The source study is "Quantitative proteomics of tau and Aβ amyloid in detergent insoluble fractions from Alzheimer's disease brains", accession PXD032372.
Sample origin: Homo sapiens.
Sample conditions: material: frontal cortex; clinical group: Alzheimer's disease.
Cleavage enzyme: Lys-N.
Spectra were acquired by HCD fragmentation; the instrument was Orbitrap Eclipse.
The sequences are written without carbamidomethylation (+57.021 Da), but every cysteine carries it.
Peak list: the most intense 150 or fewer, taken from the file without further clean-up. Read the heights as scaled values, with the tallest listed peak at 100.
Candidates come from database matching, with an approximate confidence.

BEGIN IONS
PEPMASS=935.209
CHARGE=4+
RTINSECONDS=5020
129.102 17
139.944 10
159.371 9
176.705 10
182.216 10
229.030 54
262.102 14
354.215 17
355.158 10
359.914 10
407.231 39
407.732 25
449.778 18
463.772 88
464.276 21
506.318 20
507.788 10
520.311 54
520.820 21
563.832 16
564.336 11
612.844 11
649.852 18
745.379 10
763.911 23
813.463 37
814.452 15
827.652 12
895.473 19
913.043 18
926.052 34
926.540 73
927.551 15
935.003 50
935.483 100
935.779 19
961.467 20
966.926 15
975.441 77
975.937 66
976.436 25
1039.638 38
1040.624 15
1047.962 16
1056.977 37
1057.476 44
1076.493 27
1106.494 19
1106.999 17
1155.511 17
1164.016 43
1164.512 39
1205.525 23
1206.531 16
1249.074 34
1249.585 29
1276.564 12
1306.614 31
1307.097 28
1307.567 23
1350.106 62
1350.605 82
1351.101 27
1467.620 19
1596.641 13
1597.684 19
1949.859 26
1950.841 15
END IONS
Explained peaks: [(262.102, "y2 +NE"), (745.379, "y6"), (961.467, "y8 +SE"), (1076.493, "y9 +D"), (1205.525, "y10 +E"), (1467.620, "y12 +FD"), (1596.641, "y13 +E"), (1949.859, "y16 +PQK"), (975.441, "y16²⁺"), (1056.977, "y17²⁺ +Y"), (1106.494, "y18²⁺ +V"), (1164.016, "y19²⁺ +D"), (1249.074, "y21²⁺ +GI"), (1350.106, "y23²⁺ +SN(deam)"), (813.463, "b7"), (407.231, "b7²⁺"), (926.540, "b8 +L"), (463.772, "b8²⁺"), (1039.638, "b9 +L"), (520.311, "b9²⁺"), (563.832, "b10²⁺ +S"), (649.852, "b12²⁺ +N(deam)G"), (763.911, "b14²⁺ +ID"), (966.926, "y16-NH3²⁺"), (1047.962, "y17-H2O²⁺"), (1155.511, "y19-NH3²⁺"), (612.844, "b11-NH3²⁺"), (354.215, "int(PQK)"), (407.732, "b7²⁺+i"), (464.276, "b8²⁺+i"), (564.336, "b10²⁺+i"), (927.551, "b8+i"), (975.937, "y16²⁺+i"), (976.436, "y16²⁺+2i"), (1057.476, "y17²⁺+i"), (1106.999, "y18²⁺+i"), (1164.512, "y19²⁺+i"), (1206.531, "y10+i"), (1249.585, "y21²⁺+i"), (1350.605, "y23²⁺+i"), (1351.101, "y23²⁺+2i")]
Proposed peptide: KQRITADLLSN(deam)GIDVYPQKEFDEDSEDRLVNE, 95%
Modifications: deamidation on N11; Elemental formula: C160H253N43O60; Monoisotopic mass: 3736.8068 Da; Backbone bonds with an ion: 17 of 31; Protein: Septin-9 (SEPTIN9, Q9UHD8); Residues: 458-489; Taxon: Homo sapiens; Precursor neutral mass: 3736.807 Da